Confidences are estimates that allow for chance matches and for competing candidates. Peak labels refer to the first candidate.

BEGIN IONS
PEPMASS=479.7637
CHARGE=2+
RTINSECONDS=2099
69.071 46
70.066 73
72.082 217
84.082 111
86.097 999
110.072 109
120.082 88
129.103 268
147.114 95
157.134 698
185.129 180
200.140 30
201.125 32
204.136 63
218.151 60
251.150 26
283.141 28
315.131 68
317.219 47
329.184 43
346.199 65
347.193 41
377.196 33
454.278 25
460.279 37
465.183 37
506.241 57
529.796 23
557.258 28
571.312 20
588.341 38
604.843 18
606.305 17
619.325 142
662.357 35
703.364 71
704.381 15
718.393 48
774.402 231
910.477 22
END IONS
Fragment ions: 147.11 -> y1 +K | 218.15 -> y2 +A | 347.19 -> y3 +E | 460.28 -> y4 +L | 588.34 -> y5 +Q | 703.36 -> y6 +D | 774.40 -> y7 +A | 185.13 -> b2 +AI | 129.10 -> y1-H2O | 200.14 -> y2-H2O | 201.13 -> y2-NH3 | 329.18 -> y3-H2O | 571.31 -> y5-NH3 | 157.13 -> a2 | 315.13 -> int. ADQ | 84.08 -> immonium K-NH3 | 86.10 -> immonium L/I
Candidate sequences: {"AIADQLEAK": "99%"}
Modifications: none | Precursor mass error: -0.3 ppm | Backbone bonds with an ion: 7 of 8 | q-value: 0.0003 | Protein match: 60S ribosomal protein L19 (PF3D7_0614500, C6KSY6) | Residues the ladder does not order: A1-I2

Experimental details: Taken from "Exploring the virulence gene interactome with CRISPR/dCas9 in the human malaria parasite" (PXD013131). The sample analysed here came from Plasmodium falciparum 3D7. The sample: strain: 3D7. Digest: trypsin. Acquisition details: instrument Q Exactive HF-X, fragmentation HCD.